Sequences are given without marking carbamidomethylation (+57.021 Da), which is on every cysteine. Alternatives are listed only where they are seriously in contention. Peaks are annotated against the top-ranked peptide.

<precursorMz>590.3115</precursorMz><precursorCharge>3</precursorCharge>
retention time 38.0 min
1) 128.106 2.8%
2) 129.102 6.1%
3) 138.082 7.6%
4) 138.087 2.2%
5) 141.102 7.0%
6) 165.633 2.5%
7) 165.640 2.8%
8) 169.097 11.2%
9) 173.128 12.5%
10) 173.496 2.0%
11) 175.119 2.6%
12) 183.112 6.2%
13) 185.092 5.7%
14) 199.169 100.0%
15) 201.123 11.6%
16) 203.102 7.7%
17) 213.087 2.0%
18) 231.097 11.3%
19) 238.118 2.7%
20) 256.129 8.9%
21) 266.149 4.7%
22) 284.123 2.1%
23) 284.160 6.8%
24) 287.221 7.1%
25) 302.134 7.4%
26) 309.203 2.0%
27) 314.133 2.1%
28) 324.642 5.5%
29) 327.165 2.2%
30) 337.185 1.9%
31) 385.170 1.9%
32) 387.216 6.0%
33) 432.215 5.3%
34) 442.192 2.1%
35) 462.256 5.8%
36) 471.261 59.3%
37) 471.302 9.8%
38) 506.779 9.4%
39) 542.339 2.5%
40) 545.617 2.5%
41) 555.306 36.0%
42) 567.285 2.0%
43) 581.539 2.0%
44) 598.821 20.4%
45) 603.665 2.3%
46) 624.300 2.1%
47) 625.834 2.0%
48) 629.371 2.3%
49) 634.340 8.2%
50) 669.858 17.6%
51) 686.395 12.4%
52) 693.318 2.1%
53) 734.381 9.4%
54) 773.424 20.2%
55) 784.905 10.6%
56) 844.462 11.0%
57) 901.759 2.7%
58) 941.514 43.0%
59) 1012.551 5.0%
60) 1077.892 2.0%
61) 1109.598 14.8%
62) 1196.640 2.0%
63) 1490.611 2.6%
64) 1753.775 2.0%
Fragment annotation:
y1 175.119
y4 471.302
y5 542.339
y6 629.371
y7 686.395
y8 773.424
y8^2 387.216
y9 844.462
y10 941.514
y10^2 471.261
y11 1012.551
y11^2 506.779
y12 1109.598
y12^2 555.306
y13 1196.640
y13^2 598.821
y14^2 634.340
y15^2 669.858
y16^2 734.381
y17^2 784.905
b2 201.123
y10-18^2 462.256
b2-18 183.112
b3-18 284.160
a2 173.128
int. PA-28 141.102
int. PA 169.097
int. SP 185.092
int. TT 203.102
int. TE-18 213.087
int. TE 231.097
int. ASP-18 238.118
int. ASP 256.129
int. PAP 266.149
int. TEA-18 284.123
int. TEA 302.134
int. AASP 327.165
int. PAPA 337.185
Best match: VTTEAASPAPASGSAPAKR (prob. 99%)
Modifications: none
Formula: C74H125N23O27
Calculated monoisotopic mass: 1767.9115 Da
Bond coverage: 15 of 18
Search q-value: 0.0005
Protein: HMG-I/Y protein HMGa (HMGa, A0A9R1KT80)
Species: Triticum aestivum
Observed mass: 1767.913 Da

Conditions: The sample originates from Triticum aestivum. Wheat mutant RYNO3936 and its wild-type parent Tugela DN were subjected to water deficit stress and re-watering. Leaf proteomes were compared over time (day 0, 7, 14, 21) by iTRAQ LC-MS. Recorded for this sample: material: leaf. Proteolysis was carried out with trypsin. Spectra from Orbitrap Fusion.